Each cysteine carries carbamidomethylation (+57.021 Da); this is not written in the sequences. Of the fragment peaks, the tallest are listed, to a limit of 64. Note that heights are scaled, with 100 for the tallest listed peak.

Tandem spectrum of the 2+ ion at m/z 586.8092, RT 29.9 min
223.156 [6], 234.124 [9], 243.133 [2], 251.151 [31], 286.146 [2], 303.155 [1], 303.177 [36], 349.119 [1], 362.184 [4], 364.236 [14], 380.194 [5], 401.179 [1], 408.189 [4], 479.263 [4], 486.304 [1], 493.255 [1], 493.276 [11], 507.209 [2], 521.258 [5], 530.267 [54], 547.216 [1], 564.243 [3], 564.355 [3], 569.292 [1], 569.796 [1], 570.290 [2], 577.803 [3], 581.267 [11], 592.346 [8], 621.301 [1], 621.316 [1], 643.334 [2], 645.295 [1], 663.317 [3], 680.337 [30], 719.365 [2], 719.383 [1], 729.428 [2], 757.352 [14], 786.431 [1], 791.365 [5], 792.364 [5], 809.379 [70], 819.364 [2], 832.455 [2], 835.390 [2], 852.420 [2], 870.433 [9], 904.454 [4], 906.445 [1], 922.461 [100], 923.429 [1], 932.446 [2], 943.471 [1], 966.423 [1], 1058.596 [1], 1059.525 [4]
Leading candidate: IHLEVYDQR (99%)
Modifications: none
Molecular formula: C52H81N15O16
Theoretical neutral mass: 1171.5986 Da
Explained intensity: 87%
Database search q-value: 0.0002
Neutral mass: 1171.604 Da
Identified fragments:
- a2, 223.156
- internal LE, 243.133
- b2, 251.151
- y2, 303.177
- internal HLE-H2O, 362.184
- b3, 364.236
- internal HLE, 380.194
- y3-NH3, 401.179
- internal HLEV, 479.263
- b4, 493.276
- internal EVYD, 507.209
- y8-H2O++, 521.258
- y8++, 530.267
- y4-NH3, 564.243
- a5, 564.355
- precursor-H2O++, 577.803
- y4, 581.267
- b5, 592.346
- y5-NH3, 663.317
- y5, 680.337
- y6-H2O, 791.365
- y6-NH3, 792.364
- y6, 809.379
- b7-H2O, 852.420
- b7, 870.433
- y7-H2O, 904.454
- y7, 922.461
- y8, 1059.525

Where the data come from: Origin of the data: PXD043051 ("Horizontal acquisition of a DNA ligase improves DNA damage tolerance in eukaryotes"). Taxon: Adineta vaga. Recorded for this sample: material: whole animal soluble protein extract. The protein sample was treated with trypsin for digestion. Acquisition instrument: timsTOF Pro.